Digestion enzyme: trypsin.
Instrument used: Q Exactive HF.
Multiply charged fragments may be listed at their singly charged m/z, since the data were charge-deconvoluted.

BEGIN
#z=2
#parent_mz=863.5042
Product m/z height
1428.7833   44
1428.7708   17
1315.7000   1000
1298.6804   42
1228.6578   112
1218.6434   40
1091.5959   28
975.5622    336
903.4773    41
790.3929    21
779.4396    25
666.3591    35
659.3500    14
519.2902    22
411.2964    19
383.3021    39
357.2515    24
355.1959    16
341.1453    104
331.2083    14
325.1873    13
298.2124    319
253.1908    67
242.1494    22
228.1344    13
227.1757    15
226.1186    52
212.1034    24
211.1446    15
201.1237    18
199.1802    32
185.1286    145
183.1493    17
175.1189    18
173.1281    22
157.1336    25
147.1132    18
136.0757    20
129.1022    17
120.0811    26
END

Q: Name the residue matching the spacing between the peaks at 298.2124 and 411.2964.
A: Gap 113.0840: leucine or isoleucine (L/I), residue mass 113.0841.

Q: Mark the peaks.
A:
- 120.0811: imm. F
- 157.1336: a(2)
- 173.1281: int(TV-28)
- 175.1189: y(1)
- 183.1493: int(IP-28)
- 185.1286: b(2)
- 199.1802: int(II-28)
- 201.1237: int(TV)
- 211.1446: int(IP)
- 226.1186: int(PQ)
- 227.1757: int(II)
- 298.2124: b(3)
- 341.1453: int(PQD)
- 383.3021: a(4)
- 411.2964: b(4)
- 519.2902: y(5)
- 666.3591: y(6)
- 779.4396: y(7)
- 975.5622: y(9)
- 1218.6434: y(11)
- 1298.6804: y(12)-17
- 1315.7000: y(12)
- 1428.7833: y(13)

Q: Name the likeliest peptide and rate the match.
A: LAIIPQDPVLFSGTVR
Probability correct: 0.90

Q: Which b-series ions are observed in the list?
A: b2, b3 and b4.

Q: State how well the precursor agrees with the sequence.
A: Error +6.6 ppm vs. calculated m/z 863.4985.

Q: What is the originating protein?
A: Uncharacterized protein (SMACR_01630, A0A8S8ZWR4), residues 1376 to 1391.